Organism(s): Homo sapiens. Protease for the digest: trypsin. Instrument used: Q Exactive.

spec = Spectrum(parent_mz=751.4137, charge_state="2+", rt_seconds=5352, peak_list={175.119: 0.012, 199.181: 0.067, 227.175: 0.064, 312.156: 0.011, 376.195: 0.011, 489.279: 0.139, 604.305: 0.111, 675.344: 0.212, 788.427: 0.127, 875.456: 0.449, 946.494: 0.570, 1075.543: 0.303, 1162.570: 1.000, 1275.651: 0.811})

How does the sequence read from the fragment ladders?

A neutral mass of 1500.813 Da follows from the precursor at m/z 751.4137 with charge 2+.

y series read C-terminus first; origin at water plus a proton (19.018):
y1 175.119: +156.101 = R
y3 376.195: +201.076 = a gap consistent with N + S
y4 489.279: +113.084 = L/I
y5 604.305: +115.026 = D
y6 675.344: +71.039 = A
y7 788.427: +113.083 = L/I
y8 875.456: +87.029 = S
y9 946.494: +71.038 = A
y10 1075.543: +129.049 = E
y11 1162.570: +87.027 = S
y12 1275.651: +113.081 = L/I
Subtracting the last y ion from MH+: 226.17 = perhaps L/I + L/I

Partial sequence: (226.17 Da)LSEASLADL(201.076 Da)R. Read L as L or I.

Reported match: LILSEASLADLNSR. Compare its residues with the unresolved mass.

LI accounts for the 226.17 gap (calc. 226.168).
NS accounts for the 201.076 gap (calc. 201.075).
The peptide's calculated mass is 1500.815 Da.

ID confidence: 99%
Interpreted peaks: 175.119: y1; 199.181: a2; 227.175: b2; 376.195: y3; 489.279: y4; 604.305: y5; 675.344: y6; 788.427: y7; 875.456: y8; 946.494: y9; 1075.543: y10; 1162.570: y11; 1275.651: y12